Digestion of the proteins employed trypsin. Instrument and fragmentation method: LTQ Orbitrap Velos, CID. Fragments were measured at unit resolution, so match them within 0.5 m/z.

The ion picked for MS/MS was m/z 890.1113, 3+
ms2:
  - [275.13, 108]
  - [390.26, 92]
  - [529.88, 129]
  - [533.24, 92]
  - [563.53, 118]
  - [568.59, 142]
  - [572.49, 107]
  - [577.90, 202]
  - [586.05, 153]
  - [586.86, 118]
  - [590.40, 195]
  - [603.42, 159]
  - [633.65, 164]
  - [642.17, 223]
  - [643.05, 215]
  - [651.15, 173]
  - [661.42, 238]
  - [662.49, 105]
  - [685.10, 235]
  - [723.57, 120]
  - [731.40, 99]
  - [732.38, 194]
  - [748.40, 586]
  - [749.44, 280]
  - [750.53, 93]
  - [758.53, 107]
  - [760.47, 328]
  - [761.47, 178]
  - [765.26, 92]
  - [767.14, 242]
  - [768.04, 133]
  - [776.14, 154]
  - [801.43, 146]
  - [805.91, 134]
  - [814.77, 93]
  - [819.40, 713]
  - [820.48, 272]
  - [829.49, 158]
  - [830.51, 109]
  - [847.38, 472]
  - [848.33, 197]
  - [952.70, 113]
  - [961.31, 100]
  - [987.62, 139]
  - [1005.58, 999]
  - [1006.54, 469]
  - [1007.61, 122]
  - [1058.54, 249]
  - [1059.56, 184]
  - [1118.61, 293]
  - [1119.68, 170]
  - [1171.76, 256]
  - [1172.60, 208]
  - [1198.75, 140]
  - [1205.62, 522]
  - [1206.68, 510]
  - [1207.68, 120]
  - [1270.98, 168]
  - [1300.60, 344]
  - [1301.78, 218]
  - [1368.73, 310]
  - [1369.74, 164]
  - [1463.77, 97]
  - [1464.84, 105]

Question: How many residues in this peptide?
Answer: Residue count: 24.

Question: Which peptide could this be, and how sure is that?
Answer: FNDRLNSPNLEYSLDAASASLDKK (almost certain)

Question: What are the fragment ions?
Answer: [(275.13, "y2"), (390.26, "y3"), (529.88, "b9++"), (533.24, "b4"), (590.40, "y5"), (603.42, "y12++"), (661.42, "y6"), (662.49, "y6 M+1"), (685.10, "y13++"), (723.57, "b12-H2O++"), (731.40, "y7-NH3"), (732.38, "b12++ or a6"), (748.40, "y7"), (760.47, "b6"), (761.47, "b6 M+1"), (776.14, "b13++"), (805.91, "y15++"), (819.40, "y8"), (820.48, "y8 M+1"), (829.49, "b7-H2O"), (830.51, "b7-H2O M+1"), (847.38, "b7"), (848.33, "b7 M+1"), (961.31, "b17++"), (1005.58, "y10"), (1006.54, "y10 M+1"), (1058.54, "b9"), (1059.56, "b9 M+1"), (1118.61, "y11"), (1119.68, "y11 M+1"), (1171.76, "b10"), (1172.60, "b10 M+1"), (1205.62, "y12"), (1300.60, "b11"), (1301.78, "b11 M+1"), (1368.73, "y13"), (1369.74, "y13 M+1"), (1463.77, "b12"), (1464.84, "b12 M+1")]

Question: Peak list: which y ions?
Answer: y2, y3, y5, y6, y7, y8, y10, y11, y12, y13 and y15.

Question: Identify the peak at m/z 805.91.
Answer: What appears at m/z 805.91 is y15++, namely the last 15 residues (LEYSLDAASASLDKK), charge 2+.